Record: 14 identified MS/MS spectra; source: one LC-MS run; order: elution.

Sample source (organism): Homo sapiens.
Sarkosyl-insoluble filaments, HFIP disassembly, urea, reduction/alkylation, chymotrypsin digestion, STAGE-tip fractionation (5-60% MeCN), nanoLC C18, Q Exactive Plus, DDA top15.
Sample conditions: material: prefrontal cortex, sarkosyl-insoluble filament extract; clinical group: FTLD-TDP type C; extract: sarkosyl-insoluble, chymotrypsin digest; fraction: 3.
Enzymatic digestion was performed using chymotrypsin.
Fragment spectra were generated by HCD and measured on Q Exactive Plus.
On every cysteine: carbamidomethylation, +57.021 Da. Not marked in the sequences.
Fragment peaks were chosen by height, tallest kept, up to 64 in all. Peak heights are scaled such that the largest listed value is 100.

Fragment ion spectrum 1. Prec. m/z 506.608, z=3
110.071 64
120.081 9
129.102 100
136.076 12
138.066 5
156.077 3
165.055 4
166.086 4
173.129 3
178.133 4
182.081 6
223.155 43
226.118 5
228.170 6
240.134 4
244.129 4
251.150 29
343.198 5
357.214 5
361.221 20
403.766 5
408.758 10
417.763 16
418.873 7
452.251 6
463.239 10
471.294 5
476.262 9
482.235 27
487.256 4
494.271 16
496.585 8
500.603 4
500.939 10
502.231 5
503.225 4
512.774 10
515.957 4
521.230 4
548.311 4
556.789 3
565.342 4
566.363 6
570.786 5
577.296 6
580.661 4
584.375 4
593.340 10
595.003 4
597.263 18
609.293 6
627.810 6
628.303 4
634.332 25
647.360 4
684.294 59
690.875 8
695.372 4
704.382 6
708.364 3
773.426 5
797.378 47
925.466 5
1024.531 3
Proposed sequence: HIKDVKLSDSGRY (99%)
Peak annotations: immonium H 110.071, immonium Y 136.076, y1 182.081, a2 223.155, int. VK 228.170, int. KD 244.129, b2 251.150, int. KDV 343.198, int. IKD 357.214, b6++ 361.221, b7-H2O++ 408.758, b7++ 417.763, y8++ 463.239, int. KDVK 471.294, b4-H2O 476.262, y4 482.235, b4 494.271, precursor-H2O+++ 500.603, y9++ 512.774, a5 565.342, b5 593.340, y5 597.263, y11++ 634.332, y6 684.294, y12++ 690.875, y7 797.378, y8 925.466, y9 1024.531

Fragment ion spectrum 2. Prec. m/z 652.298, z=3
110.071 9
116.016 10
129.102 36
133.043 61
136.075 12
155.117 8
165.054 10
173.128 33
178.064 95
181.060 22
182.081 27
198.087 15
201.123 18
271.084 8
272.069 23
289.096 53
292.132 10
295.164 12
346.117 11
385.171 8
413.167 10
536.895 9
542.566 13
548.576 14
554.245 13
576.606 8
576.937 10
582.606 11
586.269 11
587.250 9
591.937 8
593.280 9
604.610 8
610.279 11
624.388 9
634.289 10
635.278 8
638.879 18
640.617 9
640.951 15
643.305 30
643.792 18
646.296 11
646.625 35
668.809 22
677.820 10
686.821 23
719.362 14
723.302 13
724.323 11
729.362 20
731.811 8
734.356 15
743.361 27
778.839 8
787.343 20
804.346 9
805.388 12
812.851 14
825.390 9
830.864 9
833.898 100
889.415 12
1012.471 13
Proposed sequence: CQGGDFTRHNGTGGKSIY (90%)
Peak annotations: immonium H 110.071, a1 133.043, immonium Y 136.075, int. SI-CO 173.128, y1 182.081, int. SI 201.123, b2-H2O 271.084, b2-NH3 272.069, b2 289.096, y2 295.164, b3 346.117, b10++ 587.250, precursor-H2O+++ 646.296, precursor-NH3+++ 646.625, y13++ 719.362, b14++ 723.302, b15-NH3++ 778.839, b15++ 787.343, y15++ 805.388, y16-NH3++ 825.390, b16++ 830.864, y16++ 833.898, y17-NH3++ 889.415

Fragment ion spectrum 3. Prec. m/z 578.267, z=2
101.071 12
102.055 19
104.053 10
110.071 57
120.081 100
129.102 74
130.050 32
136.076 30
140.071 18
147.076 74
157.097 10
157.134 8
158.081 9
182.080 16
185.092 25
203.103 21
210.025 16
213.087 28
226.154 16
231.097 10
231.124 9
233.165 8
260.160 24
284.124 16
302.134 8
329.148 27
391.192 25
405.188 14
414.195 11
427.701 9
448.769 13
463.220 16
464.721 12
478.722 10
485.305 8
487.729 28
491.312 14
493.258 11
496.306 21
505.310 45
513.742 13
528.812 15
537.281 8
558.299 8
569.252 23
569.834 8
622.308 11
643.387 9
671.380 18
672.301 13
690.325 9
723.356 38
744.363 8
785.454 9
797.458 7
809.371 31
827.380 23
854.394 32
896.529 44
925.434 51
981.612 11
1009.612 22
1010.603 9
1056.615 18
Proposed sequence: ETAMTRHFY (99%)
Peak annotations: a1 102.055, immonium M 104.053, immonium H 110.071, immonium F 120.081, immonium Y 136.076, y1 182.080, a2 203.103, b2-H2O 213.087, b2 231.097, b3-H2O 284.124, b3 302.134, y2 329.148, b7-H2O++ 405.188, b7++ 414.195, y6++ 427.701, y7++ 463.220, b8-H2O++ 478.722, b8++ 487.729, y8++ 513.742, y4 622.308, b6 690.325, y5 723.356, b7-H2O 809.371, b7 827.380, y6 854.394, y7 925.434

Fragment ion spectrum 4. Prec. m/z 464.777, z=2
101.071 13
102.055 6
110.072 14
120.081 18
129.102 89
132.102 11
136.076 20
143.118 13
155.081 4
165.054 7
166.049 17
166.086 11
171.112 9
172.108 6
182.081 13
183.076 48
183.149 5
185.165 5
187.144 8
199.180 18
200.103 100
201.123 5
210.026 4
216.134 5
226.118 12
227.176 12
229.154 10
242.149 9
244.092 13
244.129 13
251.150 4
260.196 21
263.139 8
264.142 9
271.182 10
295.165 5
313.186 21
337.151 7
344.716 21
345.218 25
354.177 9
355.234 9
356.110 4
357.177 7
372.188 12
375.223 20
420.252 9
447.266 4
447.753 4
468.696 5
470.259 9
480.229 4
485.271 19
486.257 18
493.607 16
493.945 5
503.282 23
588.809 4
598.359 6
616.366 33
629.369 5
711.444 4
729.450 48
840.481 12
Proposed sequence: AQLIQDKL (99%)
Peak annotations: immonium Q 101.071, y1 132.102, a2 172.108, b2-NH3 183.076, int. LI-CO 199.180, b2 200.103, int. DK-CO 216.134, int. LI 227.176, int. QL 242.149, int. QD 244.092, int. DK 244.129, y2 260.196, b3 313.186, int. QLI 355.234, int. IQD 357.177, int. QDK 372.188, y3 375.223, y7-H2O++ 420.252, int. LIQD 470.259, y4-H2O 485.271, y4-NH3 486.257, y4 503.282, y5-H2O 598.359, y5 616.366, y6-H2O 711.444, y6 729.450, y7-NH3 840.481

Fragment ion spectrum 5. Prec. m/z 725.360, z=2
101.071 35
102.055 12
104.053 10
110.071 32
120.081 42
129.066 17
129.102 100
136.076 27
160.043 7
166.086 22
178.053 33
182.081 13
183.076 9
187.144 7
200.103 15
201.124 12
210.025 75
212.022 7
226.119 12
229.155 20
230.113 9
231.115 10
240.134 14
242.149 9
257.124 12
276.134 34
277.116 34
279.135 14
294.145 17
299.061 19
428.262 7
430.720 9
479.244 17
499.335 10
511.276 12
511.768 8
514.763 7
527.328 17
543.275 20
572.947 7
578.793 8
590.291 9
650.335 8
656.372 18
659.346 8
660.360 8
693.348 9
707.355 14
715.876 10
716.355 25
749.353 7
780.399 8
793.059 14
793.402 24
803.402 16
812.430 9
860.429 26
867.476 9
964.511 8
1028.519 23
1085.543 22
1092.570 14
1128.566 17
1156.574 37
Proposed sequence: ASRLVEM[Oxidation]GPAGAQF (99%)
Peak annotations: immonium Q 101.071, immonium E 102.055, immonium M 104.053, immonium F 120.081, y1 166.086, int. AGA 200.103, int. GPA 226.119, int. GAQ 257.124, y2-H2O 276.134, y2-NH3 277.116, y2 294.145, b4 428.262, b8++ 430.720, b9++ 479.244, a5 499.335, b10++ 514.763, b5 527.328, b11++ 543.275, b12++ 578.793, y6 590.291, b6 656.372, precursor-H2O++ 716.355, b7 803.402, b8 860.429, b10 1028.519, b11 1085.543, b12 1156.574

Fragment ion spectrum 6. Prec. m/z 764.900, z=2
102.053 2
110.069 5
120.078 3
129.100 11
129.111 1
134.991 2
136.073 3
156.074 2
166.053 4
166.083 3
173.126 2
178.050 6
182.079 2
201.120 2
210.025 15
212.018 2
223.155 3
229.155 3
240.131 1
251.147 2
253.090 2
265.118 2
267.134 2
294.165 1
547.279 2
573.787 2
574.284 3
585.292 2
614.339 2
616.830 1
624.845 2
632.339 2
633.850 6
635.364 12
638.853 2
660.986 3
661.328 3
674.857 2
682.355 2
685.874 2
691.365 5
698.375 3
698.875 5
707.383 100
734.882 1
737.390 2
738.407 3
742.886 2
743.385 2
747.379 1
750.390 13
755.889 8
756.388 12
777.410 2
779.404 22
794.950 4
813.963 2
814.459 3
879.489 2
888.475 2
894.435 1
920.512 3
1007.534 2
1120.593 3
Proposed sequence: DHRLIDGREAVTF (99%)
Peak annotations: immonium H 110.069, immonium F 120.078, y1 166.083, b2 253.090, y2 267.134, int. HR 294.165, b10-NH3++ 573.787, b10-NH3++ M+1 574.284, b5 635.364, y11++ 638.853, b12++ 682.355, y12-H2O++ 698.375, y12-NH3++ 698.875, y12++ 707.383, b6 750.390, precursor-H2O++ 755.889, precursor-NH3++ 756.388, y7 779.404, y8 894.435, y10 1120.593

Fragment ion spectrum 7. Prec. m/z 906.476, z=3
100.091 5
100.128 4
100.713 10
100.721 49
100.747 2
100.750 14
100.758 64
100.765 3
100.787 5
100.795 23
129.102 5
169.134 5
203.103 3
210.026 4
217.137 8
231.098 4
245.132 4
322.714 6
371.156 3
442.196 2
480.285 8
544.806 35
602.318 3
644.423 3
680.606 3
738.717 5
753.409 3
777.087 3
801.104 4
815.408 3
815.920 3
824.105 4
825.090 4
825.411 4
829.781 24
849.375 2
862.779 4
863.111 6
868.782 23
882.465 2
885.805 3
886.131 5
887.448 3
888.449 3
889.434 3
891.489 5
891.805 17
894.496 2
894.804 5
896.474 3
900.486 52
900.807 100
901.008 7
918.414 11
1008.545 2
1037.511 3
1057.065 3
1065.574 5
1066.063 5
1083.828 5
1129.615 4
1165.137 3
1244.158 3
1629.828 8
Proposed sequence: TESAAKNTDAVRAAKDEVSESRRLL (90%)
Peak annotations: a2 203.103, b2 231.098, y5++ 322.714, b4-H2O 371.156, b5-H2O 442.196, y8++ 480.285, y9++ 544.806, y10++ 602.318, y5 644.423, b16++ 815.408, y23+++ 829.781, y16-H2O++ 891.489, precursor-H2O+++ 900.486, precursor-NH3+++ 900.807, b9 918.414, y18++ 1008.545, b20++ 1037.511, y19-NH3++ 1057.065, y19++ 1065.574, y20++ 1129.615, y21++ 1165.137, y23++ 1244.158, b16 1629.828

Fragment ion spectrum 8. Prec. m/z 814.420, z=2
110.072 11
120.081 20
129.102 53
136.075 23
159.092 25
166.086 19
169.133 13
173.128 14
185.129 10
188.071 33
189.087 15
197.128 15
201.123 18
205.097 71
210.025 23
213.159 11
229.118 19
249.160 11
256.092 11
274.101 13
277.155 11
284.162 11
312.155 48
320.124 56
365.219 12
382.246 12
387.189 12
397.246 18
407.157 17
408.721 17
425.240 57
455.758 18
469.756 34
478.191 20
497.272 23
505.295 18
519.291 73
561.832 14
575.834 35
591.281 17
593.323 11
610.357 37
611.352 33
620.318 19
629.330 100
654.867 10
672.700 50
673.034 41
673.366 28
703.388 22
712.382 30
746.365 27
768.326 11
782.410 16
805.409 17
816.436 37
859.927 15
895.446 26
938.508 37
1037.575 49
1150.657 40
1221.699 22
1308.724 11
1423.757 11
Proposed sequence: TSLKSHQGVVIASDW (90%)
Peak annotations: immonium H 110.072, immonium W 159.092, int. SL-CO 173.128, int. IA 185.129, b2 189.087, int. SL 201.123, y1 205.097, int. VI 213.159, b3-H2O 284.162, y2 320.124, int. IASD 387.189, y3 407.157, b9++ 469.756, y4 478.191, b10++ 519.291, b11++ 575.834, y5 591.281, b12++ 611.352, b13++ 654.867, b14++ 712.382, b7 782.410, b9 938.508, b10 1037.575, b11 1150.657, b12 1221.699, b13 1308.724, b14 1423.757

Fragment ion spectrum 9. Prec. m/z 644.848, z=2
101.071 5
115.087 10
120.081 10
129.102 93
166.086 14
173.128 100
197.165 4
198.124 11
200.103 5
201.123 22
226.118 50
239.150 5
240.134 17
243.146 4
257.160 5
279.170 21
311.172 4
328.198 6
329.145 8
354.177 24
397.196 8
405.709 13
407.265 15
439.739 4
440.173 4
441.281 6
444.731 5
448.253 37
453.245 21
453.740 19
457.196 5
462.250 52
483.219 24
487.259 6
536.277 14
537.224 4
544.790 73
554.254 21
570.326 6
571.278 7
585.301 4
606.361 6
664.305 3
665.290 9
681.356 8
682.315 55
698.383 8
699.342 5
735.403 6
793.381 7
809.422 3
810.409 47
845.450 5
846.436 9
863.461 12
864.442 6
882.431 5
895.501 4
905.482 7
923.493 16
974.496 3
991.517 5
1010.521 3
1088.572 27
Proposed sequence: SLPQQEAQKIF (99%)
Peak annotations: immonium Q 101.071, immonium F 120.081, y1 166.086, a2 173.128, b2 201.123, y2 279.170, int. AQK 328.198, int. QEA 329.145, int. PQQ 354.177, y3 407.265, int. AQKI 441.281, int. PQQE 483.219, y8-H2O++ 487.259, b5-H2O 536.277, y9++ 544.790, int. PQQEA 554.254, y5 606.361, int. PQQEAQ 682.315, y6 735.403, y7-H2O 845.450, y7-NH3 846.436, y7 863.461, b8 882.431, y8-NH3 974.496, y8 991.517, b9 1010.521, y9 1088.572

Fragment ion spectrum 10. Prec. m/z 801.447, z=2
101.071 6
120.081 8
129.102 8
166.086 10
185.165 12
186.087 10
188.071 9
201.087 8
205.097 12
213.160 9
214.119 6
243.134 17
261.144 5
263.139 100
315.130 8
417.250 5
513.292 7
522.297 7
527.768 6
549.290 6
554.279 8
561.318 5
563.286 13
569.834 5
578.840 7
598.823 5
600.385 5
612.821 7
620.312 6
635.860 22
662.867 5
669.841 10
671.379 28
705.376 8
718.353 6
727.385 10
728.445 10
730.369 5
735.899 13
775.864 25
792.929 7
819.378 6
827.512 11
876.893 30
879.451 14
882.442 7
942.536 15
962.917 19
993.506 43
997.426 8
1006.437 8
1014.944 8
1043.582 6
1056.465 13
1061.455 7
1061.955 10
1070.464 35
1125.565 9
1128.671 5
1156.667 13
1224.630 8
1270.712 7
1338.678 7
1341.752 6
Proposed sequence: RKTTLQVDTLNAEL (99%)
Peak annotations: immonium Q 101.071, y2-H2O 243.134, y2 261.144, int. NAE 315.130, b9-H2O++ 513.292, b9++ 522.297, b10-H2O++ 569.834, b10++ 578.840, b5 600.385, b11++ 635.860, b12-NH3++ 662.867, b12++ 671.379, b13-NH3++ 727.385, b6 728.445, b13++ 735.899, precursor-NH3++ 792.929, b7 827.512, b8 942.536, b9 1043.582, a10 1128.671, b10 1156.667, b11 1270.712, b12 1341.752

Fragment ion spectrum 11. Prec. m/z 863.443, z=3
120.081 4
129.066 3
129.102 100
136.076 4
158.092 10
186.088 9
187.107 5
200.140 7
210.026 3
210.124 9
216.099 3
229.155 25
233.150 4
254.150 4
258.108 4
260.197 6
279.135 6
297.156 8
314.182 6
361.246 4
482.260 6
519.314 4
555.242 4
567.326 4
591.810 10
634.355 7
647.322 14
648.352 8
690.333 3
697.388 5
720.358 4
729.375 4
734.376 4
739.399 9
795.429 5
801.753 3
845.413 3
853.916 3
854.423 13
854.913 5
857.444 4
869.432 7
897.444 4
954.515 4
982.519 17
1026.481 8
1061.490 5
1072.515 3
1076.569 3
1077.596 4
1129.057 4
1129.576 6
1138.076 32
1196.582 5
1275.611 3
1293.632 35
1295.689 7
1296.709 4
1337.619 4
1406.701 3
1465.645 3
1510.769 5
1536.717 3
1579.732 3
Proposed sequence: NAKPGVIDSKGDIPGLGDDGYGTKTL (99%)
Peak annotations: immonium Y 136.076, a2 158.092, b2 186.088, int. AK 200.140, y2 233.150, int. PGV 254.150, b3-NH3 297.156, b3 314.182, y3 361.246, int. PGVID 482.260, y5 519.314, int. PGLGDD 555.242, b6 567.326, b12++ 591.810, y13++ 647.322, b13++ 648.352, y7 739.399, b8 795.429, y24+++ 801.753, y17-NH3++ 845.413, y8 854.423, precursor-H2O+++ 857.444, y18++ 897.444, y10 1026.481, y23-H2O++ 1129.057, y23-NH3++ 1129.576, y23++ 1138.076, y12 1196.582, y13-H2O 1275.611, y13 1293.632, b13 1295.689, y14 1406.701

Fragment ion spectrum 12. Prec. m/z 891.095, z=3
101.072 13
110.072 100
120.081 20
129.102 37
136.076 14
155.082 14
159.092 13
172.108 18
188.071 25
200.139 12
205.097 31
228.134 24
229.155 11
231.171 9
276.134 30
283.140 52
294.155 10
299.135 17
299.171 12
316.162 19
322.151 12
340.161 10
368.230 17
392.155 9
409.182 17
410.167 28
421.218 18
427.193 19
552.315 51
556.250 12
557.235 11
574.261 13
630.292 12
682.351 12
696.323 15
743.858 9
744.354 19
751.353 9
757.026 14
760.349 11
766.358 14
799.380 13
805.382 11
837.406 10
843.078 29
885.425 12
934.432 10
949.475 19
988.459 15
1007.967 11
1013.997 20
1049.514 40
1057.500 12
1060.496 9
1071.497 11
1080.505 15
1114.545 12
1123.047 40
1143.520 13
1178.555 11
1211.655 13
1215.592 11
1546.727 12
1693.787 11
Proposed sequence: SGPGQFAENETNEVNFREIPSHVL (90%)
Peak annotations: immonium Q 101.072, immonium H 110.072, immonium F 120.081, int. GP 155.082, y4++ 228.134, y2 231.171, int. QF 276.134, int. PGQ 283.140, b4 299.135, int. PSH 322.151, int. GPGQ 340.161, y3 368.230, b5-H2O 409.182, b5-NH3 410.167, int. PSHV 421.218, b5 427.193, y5 552.315, b6-H2O 556.250, b6-NH3 557.235, b6 574.261, int. PGQFAE 630.292, y22+++ 843.078, precursor-NH3+++ 885.425, y16++ 949.475, y17++ 1013.997, y18++ 1049.514, b19++ 1060.496, y19-NH3++ 1114.545, y19++ 1123.047, b21-H2O++ 1143.520, y20-NH3++ 1178.555, y10 1211.655, y21++ 1215.592

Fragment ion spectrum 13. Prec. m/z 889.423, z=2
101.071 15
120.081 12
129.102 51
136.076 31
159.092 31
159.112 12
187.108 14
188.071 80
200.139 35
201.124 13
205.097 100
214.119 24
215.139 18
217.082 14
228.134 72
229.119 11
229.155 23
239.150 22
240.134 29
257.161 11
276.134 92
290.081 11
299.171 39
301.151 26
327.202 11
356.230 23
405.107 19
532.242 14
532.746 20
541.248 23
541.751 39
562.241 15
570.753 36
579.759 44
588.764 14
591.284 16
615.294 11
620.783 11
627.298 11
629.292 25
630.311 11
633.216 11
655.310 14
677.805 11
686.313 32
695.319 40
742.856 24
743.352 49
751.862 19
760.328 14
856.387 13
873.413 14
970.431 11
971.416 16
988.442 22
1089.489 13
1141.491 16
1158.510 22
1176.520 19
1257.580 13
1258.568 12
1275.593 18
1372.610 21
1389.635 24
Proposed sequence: QKVCEDLDTSVNLAW (99%)
Peak annotations: a1 101.071, immonium W 159.092, int. SV-CO 159.112, int. SV 187.108, int. NL-CO 200.139, int. DL-CO 201.124, y1 205.097, int. VN 214.119, int. DT 217.082, int. NL 228.134, int. DL 229.119, b2-H2O 239.150, b2-NH3 240.134, b2 257.161, y2 276.134, int. CE 290.081, int. NLA 299.171, int. SVN 301.151, int. VNL 327.202, b3 356.230, int. CED 405.107, b10-H2O++ 579.759, b10++ 588.764, b5-H2O 627.298, b11-H2O++ 629.292, b12-H2O++ 686.313, b12++ 695.319, b13-H2O++ 742.856, b13-NH3++ 743.352, b13++ 751.862, b6 760.328, b7-NH3 856.387, b7 873.413, b8-H2O 970.431, b8-NH3 971.416, b8 988.442, b9 1089.489, b10-H2O 1158.510, b10 1176.520, b11-H2O 1257.580, b11-NH3 1258.568, b11 1275.593, b12-NH3 1372.610, b12 1389.635

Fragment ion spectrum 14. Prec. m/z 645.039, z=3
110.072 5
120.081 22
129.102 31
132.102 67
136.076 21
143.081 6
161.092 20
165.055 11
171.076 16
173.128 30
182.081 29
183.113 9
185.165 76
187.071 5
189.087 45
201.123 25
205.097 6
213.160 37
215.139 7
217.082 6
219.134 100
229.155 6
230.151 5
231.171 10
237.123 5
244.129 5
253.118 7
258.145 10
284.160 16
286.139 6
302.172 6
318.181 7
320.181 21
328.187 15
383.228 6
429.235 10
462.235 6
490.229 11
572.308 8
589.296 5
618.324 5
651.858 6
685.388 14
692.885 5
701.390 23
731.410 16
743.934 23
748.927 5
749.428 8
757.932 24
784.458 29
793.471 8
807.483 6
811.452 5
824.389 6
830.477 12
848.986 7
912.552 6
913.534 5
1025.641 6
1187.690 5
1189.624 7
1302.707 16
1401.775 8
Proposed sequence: LVDTKQVKIGDFGLVTSL (99%)
Peak annotations: immonium F 120.081, y1 132.102, int. TS-CO 161.092, int. TS-H2O 171.076, a2 185.165, int. TS 189.087, y2-H2O 201.123, int. FG 205.097, b2 213.160, int. DT 217.082, y2 219.134, int. TK 230.151, int. IGD 286.139, y3-H2O 302.172, int. FGL 318.181, y3 320.181, b3 328.187, b4 429.235, b6 685.388, b13++ 701.390, y14-H2O++ 743.934, b14-H2O++ 748.927, b14-H2O++ M+1 749.428, b14++ 757.932, b7 784.458, b16-H2O++ 848.986, b8 912.552, b9 1025.641, b13 1401.775